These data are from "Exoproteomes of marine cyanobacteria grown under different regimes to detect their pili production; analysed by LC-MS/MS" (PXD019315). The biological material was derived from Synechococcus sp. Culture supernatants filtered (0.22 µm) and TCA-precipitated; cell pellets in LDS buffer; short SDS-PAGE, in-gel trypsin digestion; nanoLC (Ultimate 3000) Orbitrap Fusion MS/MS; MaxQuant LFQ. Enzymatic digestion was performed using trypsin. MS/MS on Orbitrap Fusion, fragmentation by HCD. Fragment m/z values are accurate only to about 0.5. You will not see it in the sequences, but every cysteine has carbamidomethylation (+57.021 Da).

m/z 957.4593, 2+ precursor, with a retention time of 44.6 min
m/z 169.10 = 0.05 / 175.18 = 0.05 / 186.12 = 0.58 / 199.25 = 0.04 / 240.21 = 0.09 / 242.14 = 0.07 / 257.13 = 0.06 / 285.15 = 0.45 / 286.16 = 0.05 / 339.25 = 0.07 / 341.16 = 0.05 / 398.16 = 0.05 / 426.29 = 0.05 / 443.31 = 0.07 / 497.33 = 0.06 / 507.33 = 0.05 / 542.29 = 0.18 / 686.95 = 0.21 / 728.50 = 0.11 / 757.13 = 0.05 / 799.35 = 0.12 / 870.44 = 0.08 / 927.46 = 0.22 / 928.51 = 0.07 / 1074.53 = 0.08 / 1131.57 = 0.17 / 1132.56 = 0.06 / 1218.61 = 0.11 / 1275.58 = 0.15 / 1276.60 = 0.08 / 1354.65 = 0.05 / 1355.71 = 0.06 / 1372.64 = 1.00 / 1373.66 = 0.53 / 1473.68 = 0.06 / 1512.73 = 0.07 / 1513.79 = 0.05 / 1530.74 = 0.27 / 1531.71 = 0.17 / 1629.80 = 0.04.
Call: ANVVGTPGSGFGAAGEGYFR
Chance of being right: 0.99
Modified residues: none
Cleavages seen: 13 of 19
Protein match: LL-diaminopimelate aminotransferase (dapL, A0A2P7EI13)
Measured neutral mass: 1912.904 Da
Order not fixed by the main ion series: A1-N2, A14-F19
Annotation:
- b2-NH3, 169.10
- y1, 175.18
- b2, 186.12
- a3, 257.13
- b3, 285.15
- y4 or b6, 542.29
- y14(2+), 686.95
- y6 or y15-H2O(2+), 728.50
- y7, 799.35
- y8, 870.44
- y9, 927.46
- y9 13C, 928.51
- y10, 1074.53
- y11, 1131.57
- y11 13C, 1132.56
- y12, 1218.61
- y13, 1275.58
- y13 13C, 1276.60
- y14, 1372.64
- y14 13C, 1373.66
- y15, 1473.68
- y16-H2O, 1512.73
- y16, 1530.74
- y16 13C, 1531.71
- y17, 1629.80